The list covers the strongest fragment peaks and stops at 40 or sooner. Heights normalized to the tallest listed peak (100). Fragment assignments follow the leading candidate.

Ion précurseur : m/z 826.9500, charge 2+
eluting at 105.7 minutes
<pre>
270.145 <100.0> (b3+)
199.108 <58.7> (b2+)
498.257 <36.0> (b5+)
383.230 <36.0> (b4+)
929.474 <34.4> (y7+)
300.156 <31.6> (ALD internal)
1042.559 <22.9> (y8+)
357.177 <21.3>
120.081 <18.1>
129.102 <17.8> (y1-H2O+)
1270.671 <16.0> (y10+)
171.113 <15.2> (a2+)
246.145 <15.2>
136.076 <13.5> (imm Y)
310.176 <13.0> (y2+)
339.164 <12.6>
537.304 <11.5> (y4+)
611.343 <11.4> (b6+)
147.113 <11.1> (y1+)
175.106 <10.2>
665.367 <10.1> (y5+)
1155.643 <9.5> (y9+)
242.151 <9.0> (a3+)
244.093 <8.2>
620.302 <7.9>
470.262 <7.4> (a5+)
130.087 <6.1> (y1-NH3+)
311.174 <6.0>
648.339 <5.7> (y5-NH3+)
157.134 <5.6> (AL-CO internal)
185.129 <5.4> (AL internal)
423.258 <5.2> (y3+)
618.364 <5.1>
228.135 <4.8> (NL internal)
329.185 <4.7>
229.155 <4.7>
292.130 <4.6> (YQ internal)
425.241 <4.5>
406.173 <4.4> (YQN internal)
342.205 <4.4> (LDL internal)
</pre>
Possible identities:
* (+27.99)-AVALDLLTYQNLYK (90%)
Chemical formula: C77H121N17O23
Theoretical neutral mass: 1651.8821 Da
Mass error: +2.0 ppm
Bonds covered: 11 of 13
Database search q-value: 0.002
Source protein: ATP synthase CF0 subunit B (atpG, A0A6B7ILF6)
Observed mass: 1651.885 Da
Order not fixed by the main ion series: A1-V2, T8-Y9

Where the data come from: Experimental condition: organism: Undaria pinnatifida; medium: Provasoli enriched seawater; extract: acid-extracted histones, in-gel trypsin digest; method: Orbitrap Astral, data-dependent acquisition. For digestion, trypsin was used. Fragmentation | HCD.